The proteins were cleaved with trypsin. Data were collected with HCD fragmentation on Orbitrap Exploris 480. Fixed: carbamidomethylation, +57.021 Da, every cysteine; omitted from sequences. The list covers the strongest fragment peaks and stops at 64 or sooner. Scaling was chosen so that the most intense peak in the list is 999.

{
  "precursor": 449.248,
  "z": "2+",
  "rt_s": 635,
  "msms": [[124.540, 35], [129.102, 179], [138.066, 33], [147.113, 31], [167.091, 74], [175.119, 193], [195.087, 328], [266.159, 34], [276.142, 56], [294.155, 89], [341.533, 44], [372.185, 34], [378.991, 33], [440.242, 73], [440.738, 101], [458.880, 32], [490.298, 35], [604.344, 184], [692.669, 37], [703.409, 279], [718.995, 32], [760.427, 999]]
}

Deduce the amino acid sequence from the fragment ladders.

The precursor sits at m/z 449.248 with charge 2+, so the neutral mass is 896.481 Da.

y series | from C-terminus | start H2O + H+ (19.018):
y1 175.119: +156.101 = R
y ion 490.298: +315.179 = a stretch of undetermined residues
y ion 604.344: +114.046 = N
y ion 703.409: +99.065 = V
y ion 760.427: +57.018 = G
From the final y ion to the whole peptide (MH+): 137.06 = H

Reading the b ions from the N-terminus, with a proton (1.007) as the start:
b2 195.087: +194.080 = maybe G + H; order not shown
b3 294.155: +99.068 = V

So far the sequence reads HGVN{315.179}R, with masses in place of the unread parts.

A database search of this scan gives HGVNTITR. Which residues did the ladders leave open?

TIT weighs 315.179, for the gap of 315.179.
Whole peptide: calculated 896.483 Da, measured 896.481.

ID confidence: almost certain, 99%
Matched peaks: 167.09: a2, 175.12: y1, 195.09: b2, 266.16: a3, 276.14: b3-H2O, 294.16: b3, 372.19: internal GVNT, 440.24: precursor-H2O++, 440.74: precursor-NH3++, 490.30: y4, 604.34: y5, 703.41: y6, 760.43: y7